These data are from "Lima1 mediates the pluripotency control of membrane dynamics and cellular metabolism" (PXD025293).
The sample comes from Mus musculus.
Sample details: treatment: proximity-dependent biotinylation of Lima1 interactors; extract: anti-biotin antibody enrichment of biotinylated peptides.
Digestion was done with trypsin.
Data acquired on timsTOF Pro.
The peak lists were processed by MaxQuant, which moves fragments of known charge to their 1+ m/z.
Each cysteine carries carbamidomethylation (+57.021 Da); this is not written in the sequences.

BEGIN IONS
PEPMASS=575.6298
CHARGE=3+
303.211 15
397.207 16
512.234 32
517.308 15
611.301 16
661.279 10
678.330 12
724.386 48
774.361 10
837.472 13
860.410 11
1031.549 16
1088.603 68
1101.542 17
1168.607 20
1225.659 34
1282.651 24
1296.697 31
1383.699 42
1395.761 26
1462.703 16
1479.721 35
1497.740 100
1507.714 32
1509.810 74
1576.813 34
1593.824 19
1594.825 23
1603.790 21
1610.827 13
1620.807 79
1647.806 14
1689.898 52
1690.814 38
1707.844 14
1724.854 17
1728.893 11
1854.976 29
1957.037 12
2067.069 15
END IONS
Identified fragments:
y3 397.21
y4 512.23
y5 611.30
y6 724.39
y7 837.47
y9 1031.55
y10 1168.61
y11 1282.65
y12 1383.70
y13 1497.74
y14 1610.83
y13-H2O 1479.72
ID: NLNTNHGHILVDYSK
ID confidence: confident, 99%
Modifications: none; Intensity explained: 33%; Bonds covered: 11 of 14; Measured neutral mass: 1723.868 Da; Residues whose order the peaks leave open: G7-H8, Y13-K15